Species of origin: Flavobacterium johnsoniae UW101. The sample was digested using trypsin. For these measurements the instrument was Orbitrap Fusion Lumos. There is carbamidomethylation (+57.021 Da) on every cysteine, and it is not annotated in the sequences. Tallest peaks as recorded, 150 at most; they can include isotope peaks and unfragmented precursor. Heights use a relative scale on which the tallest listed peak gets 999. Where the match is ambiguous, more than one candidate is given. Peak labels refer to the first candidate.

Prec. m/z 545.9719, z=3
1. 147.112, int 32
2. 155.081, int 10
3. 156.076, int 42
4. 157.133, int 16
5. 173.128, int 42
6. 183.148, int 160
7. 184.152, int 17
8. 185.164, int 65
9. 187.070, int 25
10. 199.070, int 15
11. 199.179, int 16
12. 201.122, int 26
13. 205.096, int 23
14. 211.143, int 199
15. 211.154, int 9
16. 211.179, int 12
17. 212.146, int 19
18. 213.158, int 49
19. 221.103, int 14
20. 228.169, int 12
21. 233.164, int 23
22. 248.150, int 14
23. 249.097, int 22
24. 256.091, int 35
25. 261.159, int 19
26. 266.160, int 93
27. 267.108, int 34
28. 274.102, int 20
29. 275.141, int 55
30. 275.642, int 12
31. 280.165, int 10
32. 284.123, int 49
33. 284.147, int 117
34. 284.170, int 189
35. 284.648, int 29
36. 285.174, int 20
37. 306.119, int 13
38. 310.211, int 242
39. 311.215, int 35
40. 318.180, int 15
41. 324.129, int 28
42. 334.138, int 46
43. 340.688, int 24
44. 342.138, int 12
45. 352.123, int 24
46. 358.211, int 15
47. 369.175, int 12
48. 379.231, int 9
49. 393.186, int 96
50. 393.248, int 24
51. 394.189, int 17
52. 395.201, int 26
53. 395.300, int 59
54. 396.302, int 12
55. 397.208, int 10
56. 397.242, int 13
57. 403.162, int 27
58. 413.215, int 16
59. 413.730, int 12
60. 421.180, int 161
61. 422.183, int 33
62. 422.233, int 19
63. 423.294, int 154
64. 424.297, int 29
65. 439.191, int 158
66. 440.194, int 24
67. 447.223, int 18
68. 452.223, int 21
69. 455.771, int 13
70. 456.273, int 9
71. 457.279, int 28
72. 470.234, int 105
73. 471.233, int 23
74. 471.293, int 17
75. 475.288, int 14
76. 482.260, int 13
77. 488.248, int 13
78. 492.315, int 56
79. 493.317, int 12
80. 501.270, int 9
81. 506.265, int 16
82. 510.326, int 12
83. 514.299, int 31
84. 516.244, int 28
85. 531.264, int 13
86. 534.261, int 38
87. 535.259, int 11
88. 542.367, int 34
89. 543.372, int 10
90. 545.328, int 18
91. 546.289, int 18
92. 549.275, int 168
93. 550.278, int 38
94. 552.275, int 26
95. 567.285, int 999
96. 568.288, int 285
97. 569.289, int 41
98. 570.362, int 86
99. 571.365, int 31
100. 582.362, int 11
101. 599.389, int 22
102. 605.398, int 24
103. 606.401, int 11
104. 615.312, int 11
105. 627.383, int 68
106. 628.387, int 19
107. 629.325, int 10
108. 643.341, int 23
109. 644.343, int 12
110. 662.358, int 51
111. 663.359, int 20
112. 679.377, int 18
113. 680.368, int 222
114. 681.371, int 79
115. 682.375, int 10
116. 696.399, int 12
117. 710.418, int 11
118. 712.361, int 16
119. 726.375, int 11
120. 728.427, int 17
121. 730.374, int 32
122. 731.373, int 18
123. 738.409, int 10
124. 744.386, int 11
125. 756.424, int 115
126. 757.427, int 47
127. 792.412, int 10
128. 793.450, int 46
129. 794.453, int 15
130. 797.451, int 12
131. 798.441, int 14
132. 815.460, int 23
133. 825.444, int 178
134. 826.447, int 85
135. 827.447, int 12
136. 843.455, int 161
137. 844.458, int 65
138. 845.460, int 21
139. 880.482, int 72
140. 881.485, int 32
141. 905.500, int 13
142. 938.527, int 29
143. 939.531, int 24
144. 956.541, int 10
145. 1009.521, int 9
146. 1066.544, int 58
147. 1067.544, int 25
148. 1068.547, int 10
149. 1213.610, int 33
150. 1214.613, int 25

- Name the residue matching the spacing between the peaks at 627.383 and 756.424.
  A gap of 129.041 fits glutamate (E), residue mass 129.043.

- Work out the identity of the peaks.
  147.112 [y1+ +K], 284.170 [y2+ +H], 413.215 [y3+ +E], 470.234 [y4+ +G], 567.285 [y5+ +P], 284.147 [y5++], 680.368 [y6+ +L], 340.688 [y6++], 793.450 [y7+ +I], 880.482 [y8+ +S], 1009.521 [y9+ +E], 1066.544 [y10+ +G], 1213.610 [y11+ +F], 211.143 [b2+ +PL], 310.211 [b3+ +V], 423.294 [b4+ +I], 570.362 [b5+ +F], 627.383 [b6+ +G], 756.424 [b7+ +E], 843.455 [b8+ +S], 956.541 [b9+ +I], 266.160 [y2-H2O+], 395.201 [y3-H2O+], 452.223 [y4-H2O+], 549.275 [y5-H2O+], 275.141 [y5-H2O++], 662.358 [y6-H2O+], 738.409 [b7-H2O+], 825.444 [b8-H2O+], 938.527 [b9-H2O+], 183.148 [a2+], 395.300 [a4+], 542.367 [a5+], 599.389 [a6+], 728.427 [a7+], 815.460 [a8+], 155.081 [internal PG], 173.128 [internal SI-CO], 185.164 [internal LV-CO], 187.070 [internal GE], 201.122 [internal SI], 205.096 [internal FG], 213.158 [internal LV], 233.164 [internal IF-CO], 249.097 [internal EH-H2O], 256.091 [internal GES-H2O], 261.159 [internal IF], 267.108 [internal EH], 274.102 [internal GES], 284.123 [internal PGE], 306.119 [internal GEH-H2O], 318.180 [internal IFG], 324.129 [internal GEH], 334.138 [internal FGE], 397.208 [internal LPGE], 421.180 [internal PGEH], 447.223 [internal IFGE], 184.152 [a2+ isotope], 212.146 [b2+ isotope], 275.642 [y5-H2O++ isotope], 284.648 [y5++ isotope], 285.174 [y2+ isotope], 311.215 [b3+ isotope], 396.302 [a4+ isotope], 422.183 [internal PGEH isotope], 424.297 [b4+ isotope], 471.233 [y4+ isotope], 543.372 [a5+ isotope], 550.278 [y5-H2O+ isotope], 568.288 [y5+ isotope], 569.289 [y5+ 2nd isotope], 571.365 [b5+ isotope], 628.387 [b6+ isotope], 663.359 [y6-H2O+ isotope], 681.371 [y6+ isotope], 682.375 [y6+ 2nd isotope], 757.427 [b7+ isotope], 794.453 [y7+ isotope], 826.447 [b8-H2O+ isotope], 827.447 [b8-H2O+ 2nd isotope], 844.458 [b8+ isotope], 845.460 [b8+ 2nd isotope], 881.485 [y8+ isotope], 939.531 [b9-H2O+ isotope], 1067.544 [y10+ isotope], 1068.547 [y10+ 2nd isotope], 1214.613 [y11+ isotope]

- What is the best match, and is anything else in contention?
  PLVIFGESILPGEHK
ID confidence: high